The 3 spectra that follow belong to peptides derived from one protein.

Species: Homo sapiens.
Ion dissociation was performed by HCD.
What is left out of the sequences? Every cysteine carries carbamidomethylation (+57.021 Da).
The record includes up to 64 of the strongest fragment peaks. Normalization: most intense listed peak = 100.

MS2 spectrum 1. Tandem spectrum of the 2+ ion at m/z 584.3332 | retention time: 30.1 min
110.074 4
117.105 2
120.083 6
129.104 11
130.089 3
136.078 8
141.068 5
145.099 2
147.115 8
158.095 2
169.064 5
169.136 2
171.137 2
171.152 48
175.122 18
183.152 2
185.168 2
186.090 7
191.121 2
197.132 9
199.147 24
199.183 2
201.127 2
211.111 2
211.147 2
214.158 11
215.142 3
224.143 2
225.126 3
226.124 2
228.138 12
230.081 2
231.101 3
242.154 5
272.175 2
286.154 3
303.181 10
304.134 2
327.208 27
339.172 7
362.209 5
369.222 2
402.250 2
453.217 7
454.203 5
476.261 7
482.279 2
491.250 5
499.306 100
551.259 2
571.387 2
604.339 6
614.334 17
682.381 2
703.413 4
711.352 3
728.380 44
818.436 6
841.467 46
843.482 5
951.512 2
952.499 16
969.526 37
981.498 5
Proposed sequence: VVQLNDPVQR
Conf.: firm, 99%
Other contenders: none close
Annotated peaks:
| m/z | ion |
|---|---|
| 158.095 | y1-NH3 |
| 169.136 | internal PV-CO |
| 171.152 | a2 |
| 175.122 | y1 |
| 197.132 | internal PV |
| 199.147 | b2 |
| 214.158 | internal QL-CO |
| 228.138 | internal VQ |
| 230.081 | internal ND |
| 242.154 | internal QL |
| 286.154 | y2-NH3 |
| 303.181 | y2 |
| 327.208 | b3 |
| 402.250 | y3 |
| 476.261 | y8-H2O 2+ |
| 482.279 | y4-NH3 |
| 499.306 | y4 |
| 614.334 | y5 |
| 711.352 | y6-NH3 |
| 728.380 | y6 |
| 841.467 | y7 |
| 951.512 | y8-H2O |
| 952.499 | y8-NH3 |
| 969.526 | y8 |

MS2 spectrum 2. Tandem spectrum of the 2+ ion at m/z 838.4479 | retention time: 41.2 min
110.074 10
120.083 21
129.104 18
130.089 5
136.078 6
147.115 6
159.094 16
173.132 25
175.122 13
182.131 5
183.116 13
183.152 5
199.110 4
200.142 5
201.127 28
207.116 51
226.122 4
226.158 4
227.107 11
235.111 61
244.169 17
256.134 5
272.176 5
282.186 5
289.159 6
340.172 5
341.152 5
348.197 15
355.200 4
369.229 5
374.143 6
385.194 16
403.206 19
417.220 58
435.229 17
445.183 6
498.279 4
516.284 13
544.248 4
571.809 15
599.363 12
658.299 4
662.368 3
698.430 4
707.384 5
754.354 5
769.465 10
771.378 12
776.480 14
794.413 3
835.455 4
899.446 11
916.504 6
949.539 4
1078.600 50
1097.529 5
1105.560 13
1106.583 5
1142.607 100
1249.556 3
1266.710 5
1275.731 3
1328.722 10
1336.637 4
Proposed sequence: SFISVPEM(ox)AVNIQPK
Conf.: firm, 99%
Other contenders: none close
Annotated peaks:
| m/z | ion |
|---|---|
| 120.083 | imm F |
| 129.104 | y1-H2O |
| 130.089 | y1-NH3 |
| 147.115 | y1 |
| 173.132 | internal IS-CO |
| 183.116 | internal IS-H2O |
| 199.110 | internal PE-CO |
| 201.127 | internal IS |
| 207.116 | a2 |
| 226.122 | internal QP |
| 226.158 | y2-H2O |
| 227.107 | internal PE |
| 235.111 | b2 |
| 244.169 | y2 |
| 348.197 | b3 |
| 355.200 | y3-NH3 |
| 374.143 | internal PEM(ox) |
| 417.220 | b4-H2O |
| 435.229 | b4 |
| 445.183 | internal PEM(ox)A |
| 516.284 | b5-H2O |
| 544.248 | internal PEM(ox)AV |
| 571.809 | y10 2+ |
| 599.363 | y5 |
| 658.299 | internal PEM(ox)AVN |
| 698.430 | y6 |
| 769.465 | y7 |
| 916.504 | y8 |
| 1078.600 | y10-CH4SO |
| 1142.607 | y10 |

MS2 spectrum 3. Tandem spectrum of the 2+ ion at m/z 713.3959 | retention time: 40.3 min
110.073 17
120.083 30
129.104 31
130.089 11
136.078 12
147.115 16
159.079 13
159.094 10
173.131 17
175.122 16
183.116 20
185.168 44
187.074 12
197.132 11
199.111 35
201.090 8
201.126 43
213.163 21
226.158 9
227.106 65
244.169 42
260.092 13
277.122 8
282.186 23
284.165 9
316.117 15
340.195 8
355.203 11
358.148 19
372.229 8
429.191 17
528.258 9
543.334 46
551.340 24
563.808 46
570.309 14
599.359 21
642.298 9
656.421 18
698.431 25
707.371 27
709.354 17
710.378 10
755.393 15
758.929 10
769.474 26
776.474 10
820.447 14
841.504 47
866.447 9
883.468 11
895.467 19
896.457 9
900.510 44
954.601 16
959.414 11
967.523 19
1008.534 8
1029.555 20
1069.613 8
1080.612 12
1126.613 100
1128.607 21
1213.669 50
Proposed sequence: ISVPEMAVNIQPK
Conf.: firm, 99%
Other contenders: none close
Annotated peaks:
| m/z | ion |
|---|---|
| 129.104 | y1-H2O |
| 130.089 | y1-NH3 |
| 147.115 | y1 |
| 173.131 | a2 |
| 183.116 | b2-H2O |
| 201.126 | b2 |
| 226.158 | y2-H2O |
| 244.169 | y2 |
| 282.186 | b3-H2O |
| 284.165 | internal SVP |
| 355.203 | y3-NH3 |
| 358.148 | internal PEM |
| 372.229 | y3 |
| 528.258 | internal PEMAV |
| 563.808 | y10 2+ |
| 599.359 | y5 |
| 642.298 | internal PEMAVN |
| 698.431 | y6 |
| 769.474 | y7 |
| 900.510 | y8 |
| 1029.555 | y9 |
| 1126.613 | y10 |

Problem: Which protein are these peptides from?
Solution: C2 domain-containing protein 2 (C2CD2, Q9Y426).

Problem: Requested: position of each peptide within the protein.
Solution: SFISVPEMAVNIQPK (181-195), ISVPEMAVNIQPK (183-195), VVQLNDPVQR (289-298).

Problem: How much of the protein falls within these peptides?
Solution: 4% coverage, from 25 of 696 residues.